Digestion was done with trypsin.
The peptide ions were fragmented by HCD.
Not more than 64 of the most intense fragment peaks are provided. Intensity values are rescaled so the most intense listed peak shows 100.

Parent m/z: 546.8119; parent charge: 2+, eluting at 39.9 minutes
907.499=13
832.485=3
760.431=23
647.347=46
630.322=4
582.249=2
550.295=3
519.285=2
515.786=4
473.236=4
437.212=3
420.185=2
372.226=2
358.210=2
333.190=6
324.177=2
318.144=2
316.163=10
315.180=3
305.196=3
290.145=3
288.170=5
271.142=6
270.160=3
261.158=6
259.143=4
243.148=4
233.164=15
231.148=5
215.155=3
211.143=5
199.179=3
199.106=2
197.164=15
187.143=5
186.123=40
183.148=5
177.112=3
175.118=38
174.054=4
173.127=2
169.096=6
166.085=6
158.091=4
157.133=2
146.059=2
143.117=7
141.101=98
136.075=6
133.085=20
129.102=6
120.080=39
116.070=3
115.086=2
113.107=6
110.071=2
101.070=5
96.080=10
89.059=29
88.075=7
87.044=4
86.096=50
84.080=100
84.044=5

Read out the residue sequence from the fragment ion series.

Precursor m/z 546.8119, charge 2+, neutral mass 1091.609 Da.

y ladder, read from the C-terminal end, beginning with water plus a proton (19.018):
y1 175.118: +156.100 = R
y2 290.145: +115.027 = D
y3 437.212: +147.067 = F
y4 550.295: +113.083 = L/I
y5 647.347: +97.052 = P
y6 760.431: +113.084 = L/I
y7 907.499: +147.068 = F
Remaining mass between the last y ion and MH+: 185.12 = K with the terminal +57.02

Reading from the N-terminal end, the b series starts at a proton (1.007):
b1 186.123: +185.116 = K with the terminal +57.02
b2 333.190: +147.067 = F

The assignment is (cam)-KFLPLFDR, and calculation gives its mass as 1091.613 Da. Caveat: nothing in these steps tells L from I.

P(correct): 85%
Alternatives: K(cam)FLPLFDR 5%
Fragment assignments under the best match:
84.080  imm K-NH3
86.096  imm L/I
647.347  y5
186.123  b1
120.080  imm F
175.118  y1
760.431  y6
907.499  y7
316.163  b2-NH3
333.190  b2
158.091  y1-NH3
630.322  y5-NH3
473.236  internal PLFD
290.145  y2
315.180  b2-H2O
437.212  y3
305.196  a2
550.295  y4
358.210  internal FLP
324.177  y5++
420.185  y3-NH3